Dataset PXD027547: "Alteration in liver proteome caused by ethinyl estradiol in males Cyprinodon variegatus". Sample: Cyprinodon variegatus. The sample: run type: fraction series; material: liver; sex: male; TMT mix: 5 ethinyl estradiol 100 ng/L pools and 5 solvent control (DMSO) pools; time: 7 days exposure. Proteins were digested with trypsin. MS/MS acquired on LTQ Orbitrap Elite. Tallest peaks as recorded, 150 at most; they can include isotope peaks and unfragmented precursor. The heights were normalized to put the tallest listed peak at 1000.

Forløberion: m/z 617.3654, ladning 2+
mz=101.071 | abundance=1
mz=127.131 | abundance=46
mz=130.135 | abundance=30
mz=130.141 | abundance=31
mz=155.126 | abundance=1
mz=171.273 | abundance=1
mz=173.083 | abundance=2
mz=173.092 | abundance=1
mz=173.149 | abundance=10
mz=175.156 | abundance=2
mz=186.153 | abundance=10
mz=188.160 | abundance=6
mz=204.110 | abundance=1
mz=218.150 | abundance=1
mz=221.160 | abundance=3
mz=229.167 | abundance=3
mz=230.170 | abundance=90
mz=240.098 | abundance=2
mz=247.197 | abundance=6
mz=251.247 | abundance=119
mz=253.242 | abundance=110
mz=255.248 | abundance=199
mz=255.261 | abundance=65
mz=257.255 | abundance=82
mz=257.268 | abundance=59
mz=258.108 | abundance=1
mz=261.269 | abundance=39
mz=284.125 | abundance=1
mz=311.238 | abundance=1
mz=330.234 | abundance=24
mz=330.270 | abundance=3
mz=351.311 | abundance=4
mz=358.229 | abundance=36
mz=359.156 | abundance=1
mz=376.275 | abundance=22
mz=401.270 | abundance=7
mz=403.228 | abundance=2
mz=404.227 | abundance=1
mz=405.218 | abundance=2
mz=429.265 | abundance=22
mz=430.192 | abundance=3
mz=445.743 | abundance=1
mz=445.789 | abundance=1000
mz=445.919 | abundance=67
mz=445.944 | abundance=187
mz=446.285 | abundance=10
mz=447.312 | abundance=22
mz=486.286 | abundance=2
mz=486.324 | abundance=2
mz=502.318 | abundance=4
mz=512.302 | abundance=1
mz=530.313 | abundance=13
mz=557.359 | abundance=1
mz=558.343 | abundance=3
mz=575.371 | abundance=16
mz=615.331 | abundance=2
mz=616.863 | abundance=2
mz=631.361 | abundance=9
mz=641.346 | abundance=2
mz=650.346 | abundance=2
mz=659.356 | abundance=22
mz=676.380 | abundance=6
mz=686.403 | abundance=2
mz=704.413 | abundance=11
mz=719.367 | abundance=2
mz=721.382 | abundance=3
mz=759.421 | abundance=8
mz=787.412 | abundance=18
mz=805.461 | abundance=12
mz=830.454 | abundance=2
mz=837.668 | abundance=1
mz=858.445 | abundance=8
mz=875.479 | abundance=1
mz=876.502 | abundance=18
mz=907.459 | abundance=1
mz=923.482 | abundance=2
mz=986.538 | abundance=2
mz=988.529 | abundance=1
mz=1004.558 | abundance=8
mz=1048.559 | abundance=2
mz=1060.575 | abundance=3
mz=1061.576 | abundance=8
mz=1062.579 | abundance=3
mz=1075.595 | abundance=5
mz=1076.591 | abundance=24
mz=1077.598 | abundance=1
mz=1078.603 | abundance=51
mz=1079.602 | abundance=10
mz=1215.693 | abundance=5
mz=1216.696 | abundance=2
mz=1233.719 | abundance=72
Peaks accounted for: [(101.071, "imm. Q"), (127.131, "reporter ion"), (130.135, "reporter ion"), (130.141, "reporter ion"), (230.170, "cleaved tag"), (330.234, "a1"), (358.229, "b1"), (376.275, "y1"), (401.270, "a2"), (429.265, "b2"), (447.312, "y2"), (502.318, "a3"), (512.302, "b3-H2O"), (530.313, "b3"), (557.359, "y3-H2O"), (558.343, "y3-NH3"), (575.371, "y3"), (631.361, "a4"), (641.346, "b4-H2O"), (659.356, "b4"), (686.403, "y4-H2O"), (704.413, "y4"), (759.421, "a5"), (787.412, "b5"), (805.461, "y5"), (830.454, "a6"), (858.445, "b6"), (876.502, "y6"), (1233.719, "parent")]
Best match: (+229.16)-QATEQAK(+229.16)
Certainty: 90%
Precursor mass error: +2.6 ppm
Bond coverage: 6 of 6
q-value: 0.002
Precursor neutral mass: 1232.716 Da
Order not shown by the fragments: none